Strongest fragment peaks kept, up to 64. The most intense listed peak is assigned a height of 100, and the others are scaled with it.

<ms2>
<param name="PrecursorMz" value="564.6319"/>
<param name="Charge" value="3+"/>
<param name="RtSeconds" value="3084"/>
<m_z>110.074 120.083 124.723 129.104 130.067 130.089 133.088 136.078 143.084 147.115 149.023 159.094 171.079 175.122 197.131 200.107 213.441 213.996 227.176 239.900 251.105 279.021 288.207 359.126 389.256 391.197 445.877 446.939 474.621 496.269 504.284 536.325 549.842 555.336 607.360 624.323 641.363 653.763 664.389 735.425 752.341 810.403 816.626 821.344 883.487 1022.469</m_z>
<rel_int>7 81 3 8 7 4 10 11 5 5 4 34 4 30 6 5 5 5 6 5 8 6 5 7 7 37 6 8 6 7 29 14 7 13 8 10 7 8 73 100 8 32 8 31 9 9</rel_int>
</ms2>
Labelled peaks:
* 175.122 = y1 +R
* 288.207 = y2 +L
* 389.256 = y3 +T
* 536.325 = y4 +F
* 607.360 = y5 +A
* 664.389 = y6 +G
* 735.425 = y7 +A
* 624.323 = b6
* 810.403 = b7 +W
* 200.107 = int AQ
* 110.074 = Imm-H
* 120.083 = Imm-F
* 159.094 = Imm-W
Suggested sequence: SLHSAQWFAGAFTLR - 99%
Elemental formula: C79H114N22O20
Mass error: +9.4 ppm
Share of listed intensity explained: 57%
Bonds covered: 9 of 14
From protein: Gamma-tubulin complex component 2 (TUBGCP2, Q9BSJ2)
Location: 669-683
Organism: Homo sapiens
Observed mass: 1690.874 Da

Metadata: Sample species: Homo sapiens. MS/MS fragmentation: HCD.